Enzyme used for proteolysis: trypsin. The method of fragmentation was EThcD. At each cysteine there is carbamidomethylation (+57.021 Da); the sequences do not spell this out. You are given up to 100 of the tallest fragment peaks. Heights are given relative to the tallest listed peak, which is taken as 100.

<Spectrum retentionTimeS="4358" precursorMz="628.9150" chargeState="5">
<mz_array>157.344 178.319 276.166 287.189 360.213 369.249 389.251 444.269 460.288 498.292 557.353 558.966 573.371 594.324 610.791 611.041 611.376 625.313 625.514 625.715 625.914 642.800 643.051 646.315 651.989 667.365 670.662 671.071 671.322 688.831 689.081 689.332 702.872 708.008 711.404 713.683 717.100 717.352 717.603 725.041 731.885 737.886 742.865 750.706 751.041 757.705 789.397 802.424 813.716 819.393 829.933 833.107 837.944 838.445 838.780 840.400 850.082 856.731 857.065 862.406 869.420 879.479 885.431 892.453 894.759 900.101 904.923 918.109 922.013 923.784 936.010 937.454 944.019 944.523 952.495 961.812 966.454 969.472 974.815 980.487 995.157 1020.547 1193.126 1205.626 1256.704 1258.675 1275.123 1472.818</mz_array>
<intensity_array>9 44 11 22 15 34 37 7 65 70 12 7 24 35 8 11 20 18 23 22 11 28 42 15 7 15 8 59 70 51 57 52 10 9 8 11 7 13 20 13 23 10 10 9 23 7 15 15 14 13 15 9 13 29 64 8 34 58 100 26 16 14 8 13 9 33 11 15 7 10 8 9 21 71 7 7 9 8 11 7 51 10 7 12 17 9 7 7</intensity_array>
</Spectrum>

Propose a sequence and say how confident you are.
TTIGFGSPNKQGKEDCHGAPLGDAEIALTR
Match probability: 99%

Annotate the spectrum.
276.166 → y2
287.189 → y5 2+
389.251 → y3
444.269 → z4
460.288 → y4
557.353 → z5
573.371 → y5
594.324 → c6
625.313 → parent-H2O 5+
625.514 → parent-NH3 5+
625.715 → parent-NH3 5+ iso1
625.914 → parent-NH3 5+ iso2
646.315 → z18 3+
667.365 → c13 2+
670.662 → y19 3+
702.872 → z14 2+
708.008 → z20 3+
731.885 → c14 2+
750.706 → z21 3+
751.041 → z21 3+ iso1
789.397 → c15 2+
813.716 → b24 3+
819.393 → c24 3+
840.400 → z16 2+
850.082 → z24 3+
856.731 → b25 3+
857.065 → b25 3+ iso1
862.406 → c25 3+
869.420 → c16 2+
892.453 → c9
900.101 → c26 3+
904.923 → z17 2+
918.109 → b27 3+
923.784 → c27 3+
966.454 → c18 2+
974.815 → z28 3+
995.157 → c29 3+
1020.547 → c10
1205.626 → c12

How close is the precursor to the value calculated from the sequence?
With a calculated m/z of 628.9144, the error comes to +0.9 ppm.

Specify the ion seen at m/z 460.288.
That's y4 at m/z 460.288, in other words the last 4 residues (ALTR), charge 1+.